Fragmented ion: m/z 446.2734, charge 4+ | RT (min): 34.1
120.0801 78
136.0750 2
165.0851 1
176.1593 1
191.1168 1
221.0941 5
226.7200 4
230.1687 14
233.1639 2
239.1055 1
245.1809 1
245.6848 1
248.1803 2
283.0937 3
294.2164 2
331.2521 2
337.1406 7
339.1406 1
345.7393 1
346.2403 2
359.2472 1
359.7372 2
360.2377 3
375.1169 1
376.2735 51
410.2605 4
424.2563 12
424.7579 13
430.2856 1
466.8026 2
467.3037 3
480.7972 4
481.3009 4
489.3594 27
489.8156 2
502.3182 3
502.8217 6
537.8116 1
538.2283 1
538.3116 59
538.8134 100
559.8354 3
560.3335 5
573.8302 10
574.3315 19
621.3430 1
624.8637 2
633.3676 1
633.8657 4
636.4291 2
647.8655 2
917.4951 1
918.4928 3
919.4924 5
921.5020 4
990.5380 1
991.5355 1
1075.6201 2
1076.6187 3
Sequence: [TMT6plex]-K[TMT6plex]MELDAFLK[TMT6plex] (99%)
Elemental formula: C74[13C]12H143N14[15N]3O20S
Theoretical neutral mass: 1781.0730 Da
Intensity explained: 56%
Cleavages seen: 8 of 8
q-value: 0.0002
Source protein: ATP synthase subunit alpha, mitochondrial (ATPA, P92549)
Position in protein: 492-500
Protein's organism: Arabidopsis thaliana
Ion assignments: 120.0801 is immonium F | 230.1687 is cleaved tag | 245.1809 is y(2)++ | 294.2164 is b(1)++ | 359.2472 is y(1)-NH3 | 359.7372 is b(2)++ | 376.2735 is y(1) | 424.2563 is b(3)++ | 424.7579 is b(3)++ isotope | 480.7972 is b(4)++ | 489.3594 is y(2) | 538.3116 is b(5)++ | 573.8302 is b(6)++ | 636.4291 is y(3) | 1075.6201 is b(5)

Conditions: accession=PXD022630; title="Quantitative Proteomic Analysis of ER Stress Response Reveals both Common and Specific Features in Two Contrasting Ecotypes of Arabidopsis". The sample comes from Arabidopsis thaliana. Experimental condition: material: whole seedlings. Protein cleavage by trypsin. How were the spectra acquired? On Q Exactive, using HCD.